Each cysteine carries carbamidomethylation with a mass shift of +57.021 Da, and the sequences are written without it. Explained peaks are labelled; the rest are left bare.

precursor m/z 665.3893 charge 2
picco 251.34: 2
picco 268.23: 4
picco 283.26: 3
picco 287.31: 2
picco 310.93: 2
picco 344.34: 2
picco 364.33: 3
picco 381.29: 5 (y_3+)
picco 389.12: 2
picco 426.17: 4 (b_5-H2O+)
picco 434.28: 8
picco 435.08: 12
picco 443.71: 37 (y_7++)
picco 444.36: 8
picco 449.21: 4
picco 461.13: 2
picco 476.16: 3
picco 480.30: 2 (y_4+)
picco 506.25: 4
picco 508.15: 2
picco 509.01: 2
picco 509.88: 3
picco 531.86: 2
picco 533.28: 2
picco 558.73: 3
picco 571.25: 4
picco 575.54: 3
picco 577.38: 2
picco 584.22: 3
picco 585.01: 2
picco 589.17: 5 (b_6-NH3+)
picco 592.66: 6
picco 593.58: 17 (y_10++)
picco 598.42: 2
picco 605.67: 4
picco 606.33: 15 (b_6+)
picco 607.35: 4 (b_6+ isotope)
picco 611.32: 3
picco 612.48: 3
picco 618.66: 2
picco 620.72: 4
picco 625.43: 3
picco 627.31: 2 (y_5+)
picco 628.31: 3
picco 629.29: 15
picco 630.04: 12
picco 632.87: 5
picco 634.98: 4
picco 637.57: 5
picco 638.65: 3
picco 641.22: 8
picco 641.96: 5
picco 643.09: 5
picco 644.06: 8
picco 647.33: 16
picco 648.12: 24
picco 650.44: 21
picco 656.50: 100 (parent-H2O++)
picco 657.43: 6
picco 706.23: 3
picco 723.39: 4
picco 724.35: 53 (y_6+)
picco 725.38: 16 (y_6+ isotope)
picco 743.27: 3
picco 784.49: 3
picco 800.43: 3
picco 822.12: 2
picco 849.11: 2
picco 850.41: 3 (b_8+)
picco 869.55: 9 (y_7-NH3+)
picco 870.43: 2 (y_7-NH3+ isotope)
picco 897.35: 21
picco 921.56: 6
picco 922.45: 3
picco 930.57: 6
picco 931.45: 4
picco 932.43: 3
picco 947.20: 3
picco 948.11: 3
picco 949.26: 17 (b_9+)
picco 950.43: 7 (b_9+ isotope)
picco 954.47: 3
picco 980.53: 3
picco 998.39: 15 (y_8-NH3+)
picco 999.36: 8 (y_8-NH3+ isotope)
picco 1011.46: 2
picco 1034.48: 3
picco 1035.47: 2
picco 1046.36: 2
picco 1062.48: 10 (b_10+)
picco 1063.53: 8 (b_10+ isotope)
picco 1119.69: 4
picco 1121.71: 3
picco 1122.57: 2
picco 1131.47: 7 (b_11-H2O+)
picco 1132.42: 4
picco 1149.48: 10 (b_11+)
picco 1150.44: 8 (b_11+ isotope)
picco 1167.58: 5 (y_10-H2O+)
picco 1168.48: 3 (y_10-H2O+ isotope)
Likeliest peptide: SGGIER(+6)PFVLSR(+6), almost certain
PTMs: a heavy SILAC label on R6 and a heavy SILAC label on R12
Chemical formula: C46[13C]12H96N18O17
Calculated monoisotopic mass: 1328.7603 Da
Matched intensity: 51%
Bonds covered: 8 of 11
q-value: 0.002
Protein's organism: Mus musculus
Measured neutral mass: 1328.764 Da

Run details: This sample is of Mus musculus origin. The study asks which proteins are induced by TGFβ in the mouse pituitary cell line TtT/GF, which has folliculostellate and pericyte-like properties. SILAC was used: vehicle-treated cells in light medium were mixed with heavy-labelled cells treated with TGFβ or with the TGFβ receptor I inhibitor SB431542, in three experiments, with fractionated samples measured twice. Sample conditions: strain: TtT/GF; material: cultured cells; silac mix: vehicle (light) and SB431542 TGFβ receptor I inhibitor (heavy); fraction: fraction 21. Enzyme used for proteolysis: trypsin. Instrument of acquisition: LTQ Orbitrap. Fragment masses are of low resolution, good to about 0.5 m/z.